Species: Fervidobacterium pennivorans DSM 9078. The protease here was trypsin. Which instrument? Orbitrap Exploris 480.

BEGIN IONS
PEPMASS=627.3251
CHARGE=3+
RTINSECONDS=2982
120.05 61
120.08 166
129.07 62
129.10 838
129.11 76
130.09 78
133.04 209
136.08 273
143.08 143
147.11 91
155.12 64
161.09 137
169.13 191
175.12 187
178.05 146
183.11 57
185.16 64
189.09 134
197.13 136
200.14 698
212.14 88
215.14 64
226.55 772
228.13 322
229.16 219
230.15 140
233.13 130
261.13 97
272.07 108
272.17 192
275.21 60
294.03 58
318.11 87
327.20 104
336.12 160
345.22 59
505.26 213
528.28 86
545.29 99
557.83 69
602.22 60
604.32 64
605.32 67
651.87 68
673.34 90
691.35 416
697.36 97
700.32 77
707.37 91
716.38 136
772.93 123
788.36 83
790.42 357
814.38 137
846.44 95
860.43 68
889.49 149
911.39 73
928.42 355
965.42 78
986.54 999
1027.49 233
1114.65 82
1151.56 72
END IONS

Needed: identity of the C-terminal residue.
Residue: arginine (R).

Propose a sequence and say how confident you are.
1. STM(+15.99)IESTKPVVSVC(+57.02)AVR (secure, 99%)

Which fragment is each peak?
129.11 [Imm-R]; 133.04 [Imm-C(cam)]; 161.09 [a2]; 175.12 [y1]; 189.09 [b2]; 318.11 [b3-18]; 327.20 [internal TKP]; 336.12 [b3]; 345.22 [y3]; 505.26 [y4]; 557.83 [y10^2+]; 604.32 [y5]; 651.87 [y12^2+]; 673.34 [y6-18]; 691.35 [y6]; 707.37 [y13-18^2+]; 716.38 [y13^2+]; 772.93 [y14^2+]; 790.42 [y7]; 846.44 [y15^2+]; 889.49 [y8]; 986.54 [y9]; 1114.65 [y10]

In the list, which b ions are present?
b2 and b3.

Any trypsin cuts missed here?
Zero.

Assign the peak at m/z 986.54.
m/z: 986.54 | Ion: y9 | Description: the last 9 residues (PVVSVCAVR), charge 1+

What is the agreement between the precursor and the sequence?
Calculated m/z 627.3254 implies an error of -0.5 ppm.